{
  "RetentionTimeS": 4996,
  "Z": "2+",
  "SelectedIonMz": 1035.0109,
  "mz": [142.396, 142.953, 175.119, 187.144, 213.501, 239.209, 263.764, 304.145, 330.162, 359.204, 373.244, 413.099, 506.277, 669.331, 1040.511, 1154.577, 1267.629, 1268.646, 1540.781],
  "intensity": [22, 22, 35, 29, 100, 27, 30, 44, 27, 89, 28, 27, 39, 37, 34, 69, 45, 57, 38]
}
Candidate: TLDGAAC(cam)LLNSNK(ac)YFPSR
Probability: 99%
Close rivals: none found
Calculated monoisotopic mass: 2068.0048 Da
Explained intensity: 55%
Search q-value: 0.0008
Source protein: MOB-like protein phocein (MOB4, Q9Y3A3)
Location: 128-145
Taxon: Homo sapiens
Precursor neutral mass: 2068.007 Da
Cleavage: one end was not made by the enzyme
Ion assignments: 175.119 (y1), 187.144 (a2), 330.162 (b3), 359.204 (y3), 506.277 (y4), 669.331 (y5), 1040.511 (y8), 1154.577 (y9), 1267.629 (y10), 1540.781 (y12)

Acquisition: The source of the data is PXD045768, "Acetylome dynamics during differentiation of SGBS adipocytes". Species: Homo sapiens. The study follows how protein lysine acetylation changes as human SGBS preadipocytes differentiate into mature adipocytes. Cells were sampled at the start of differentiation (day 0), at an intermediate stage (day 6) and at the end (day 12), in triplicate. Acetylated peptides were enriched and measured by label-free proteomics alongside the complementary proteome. Recorded for this sample: strain: SGBS; material: differentiating adipocytes (cells); treatment: adipogenic differentiation; extract: acetyl-lysine immunoaffinity enriched peptides. Protease for the digest: trypsin. The measurements were made on Q Exactive HF.